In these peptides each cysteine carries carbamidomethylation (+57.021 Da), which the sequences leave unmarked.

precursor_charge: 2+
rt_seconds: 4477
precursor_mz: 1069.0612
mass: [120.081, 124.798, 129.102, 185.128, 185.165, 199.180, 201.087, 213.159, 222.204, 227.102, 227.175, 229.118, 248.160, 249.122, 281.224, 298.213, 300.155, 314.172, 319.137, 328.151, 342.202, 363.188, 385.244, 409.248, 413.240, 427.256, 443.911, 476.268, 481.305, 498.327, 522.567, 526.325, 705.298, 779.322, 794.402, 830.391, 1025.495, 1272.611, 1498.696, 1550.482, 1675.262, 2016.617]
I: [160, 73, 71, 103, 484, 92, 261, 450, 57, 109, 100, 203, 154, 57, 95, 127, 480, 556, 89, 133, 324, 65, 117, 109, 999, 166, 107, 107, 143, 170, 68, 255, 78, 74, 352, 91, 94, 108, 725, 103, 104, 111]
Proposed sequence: IVEALLPETFTEGNFLDTK
Confidence: high, 99%
Other possibilities: none close
Modified residues: none
Elemental formula: C98H153N21O32
Theoretical neutral mass: 2136.0991 Da
Error: +4.1 ppm
Explained intensity: 84%
What each peak is:
ion	m/z
y2	248.16
y3	363.19
y4	476.27
y7	794.40
y11	1272.61
y13	1498.70
b2	213.16
b3	342.20
b4	413.24
b5	526.33
y1-H2O	129.10
a2	185.17
a4	385.24
a5	498.33
int(AL)	185.13
int(LL-CO)	199.18
int(EA)	201.09
int(PE)	227.10
int(LL)	227.18
int(VE)	229.12
int(TF)	249.12
int(ALL)	298.21
int(VEA)	300.16
int(EAL)	314.17
int(GNF)	319.14
int(PET)	328.15
int(EALL)	427.26
imm. F	120.08

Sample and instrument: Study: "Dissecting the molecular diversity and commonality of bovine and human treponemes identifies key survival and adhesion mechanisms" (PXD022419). The sample: material: cell pellet. Enzyme: trypsin. Instrument of acquisition: Q Exactive.